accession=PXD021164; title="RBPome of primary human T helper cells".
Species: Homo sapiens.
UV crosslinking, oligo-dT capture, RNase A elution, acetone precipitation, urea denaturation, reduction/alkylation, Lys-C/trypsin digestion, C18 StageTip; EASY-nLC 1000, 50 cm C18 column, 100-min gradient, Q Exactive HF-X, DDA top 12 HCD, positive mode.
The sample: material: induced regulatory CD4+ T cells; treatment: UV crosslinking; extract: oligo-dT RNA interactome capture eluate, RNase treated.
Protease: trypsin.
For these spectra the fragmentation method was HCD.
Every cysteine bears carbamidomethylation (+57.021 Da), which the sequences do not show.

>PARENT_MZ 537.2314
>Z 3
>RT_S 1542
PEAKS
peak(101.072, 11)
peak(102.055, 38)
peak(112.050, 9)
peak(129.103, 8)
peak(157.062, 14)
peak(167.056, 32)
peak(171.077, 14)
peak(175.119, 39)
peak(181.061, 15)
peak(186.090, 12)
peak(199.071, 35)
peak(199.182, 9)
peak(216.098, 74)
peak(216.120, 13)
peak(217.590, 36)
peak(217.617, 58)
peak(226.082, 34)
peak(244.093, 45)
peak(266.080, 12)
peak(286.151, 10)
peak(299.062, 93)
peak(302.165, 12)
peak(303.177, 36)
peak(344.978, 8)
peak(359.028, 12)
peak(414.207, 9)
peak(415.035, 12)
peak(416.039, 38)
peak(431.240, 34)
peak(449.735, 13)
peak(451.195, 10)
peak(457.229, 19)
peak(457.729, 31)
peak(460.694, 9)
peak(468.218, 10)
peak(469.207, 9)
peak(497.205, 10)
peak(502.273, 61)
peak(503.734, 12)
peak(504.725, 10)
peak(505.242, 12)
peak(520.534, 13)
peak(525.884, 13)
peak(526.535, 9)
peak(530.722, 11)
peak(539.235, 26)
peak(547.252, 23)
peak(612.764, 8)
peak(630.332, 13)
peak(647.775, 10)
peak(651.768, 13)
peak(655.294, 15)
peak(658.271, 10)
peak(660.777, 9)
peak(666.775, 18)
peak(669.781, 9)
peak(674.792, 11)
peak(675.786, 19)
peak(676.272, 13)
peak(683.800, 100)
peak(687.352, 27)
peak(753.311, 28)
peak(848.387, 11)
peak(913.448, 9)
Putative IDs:
- NEGSESAPEGQAQQR with a sodium ion in place of a proton (+21.982 Da); the site is not settled	probable
From protein: Y-box-binding protein 1 (YBX1, P67809); Location: 171-185; Species: Homo sapiens; Precursor neutral mass: 1608.672 Da
Ions assigned: 101.07 (Q immonium), 102.06 (E immonium), 175.12 (y1), 216.10 (a2), 216.12 (y3(2+)), 226.08 (b2-18), 244.09 (b2), 286.15 (y2-17), 303.18 (y2), 414.21 (y3-17), 431.24 (y3), 468.22 (y8(2+)), 502.27 (y4), 503.73 (y9(2+)), 547.25 (y10(2+)), 630.33 (y5), 655.29 (y12(2+)), 674.79 (y13-18(2+)), 683.80 (y13(2+)), 687.35 (y6)